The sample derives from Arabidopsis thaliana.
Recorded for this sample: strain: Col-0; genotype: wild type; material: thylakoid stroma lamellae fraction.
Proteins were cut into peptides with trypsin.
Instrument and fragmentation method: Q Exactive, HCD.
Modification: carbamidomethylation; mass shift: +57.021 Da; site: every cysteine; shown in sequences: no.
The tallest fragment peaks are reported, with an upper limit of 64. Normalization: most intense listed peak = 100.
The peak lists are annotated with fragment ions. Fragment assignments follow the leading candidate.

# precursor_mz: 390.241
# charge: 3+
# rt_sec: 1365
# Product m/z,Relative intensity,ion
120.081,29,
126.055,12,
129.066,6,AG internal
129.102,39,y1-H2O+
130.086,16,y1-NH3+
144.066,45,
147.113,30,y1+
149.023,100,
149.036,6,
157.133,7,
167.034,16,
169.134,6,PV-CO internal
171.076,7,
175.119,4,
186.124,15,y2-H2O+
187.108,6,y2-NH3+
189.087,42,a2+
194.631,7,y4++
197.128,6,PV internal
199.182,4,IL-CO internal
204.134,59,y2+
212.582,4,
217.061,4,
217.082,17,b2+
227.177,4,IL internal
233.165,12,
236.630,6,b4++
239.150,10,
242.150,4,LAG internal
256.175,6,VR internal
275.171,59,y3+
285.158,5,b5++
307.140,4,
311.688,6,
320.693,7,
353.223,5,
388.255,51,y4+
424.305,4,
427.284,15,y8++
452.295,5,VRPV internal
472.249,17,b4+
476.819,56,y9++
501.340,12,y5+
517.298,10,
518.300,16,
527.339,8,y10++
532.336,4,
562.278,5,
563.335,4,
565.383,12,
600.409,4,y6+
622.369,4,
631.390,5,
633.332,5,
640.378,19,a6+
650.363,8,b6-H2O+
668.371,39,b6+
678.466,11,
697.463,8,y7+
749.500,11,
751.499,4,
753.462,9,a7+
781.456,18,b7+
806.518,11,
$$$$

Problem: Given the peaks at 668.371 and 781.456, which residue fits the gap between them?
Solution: With a residue mass of 113.084, leucine or isoleucine (L/I) matches the gap of 113.085.

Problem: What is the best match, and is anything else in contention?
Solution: DTVRPVILAGK
Est. probability: 99%

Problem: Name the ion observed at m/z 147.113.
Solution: The peak at m/z 147.113 belongs to y1+, i.e. the last residue (K), charge 1+.

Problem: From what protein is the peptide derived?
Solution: Protein LOW PSII ACCUMULATION 1, chloroplastic (LPA1, Q9SRY4), residues 296 to 306 (shared; other genes: 2).

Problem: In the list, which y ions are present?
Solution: y1, y2, y3, y4, y5, y6, y7, y8, y9 and y10.

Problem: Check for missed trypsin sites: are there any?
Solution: No, none.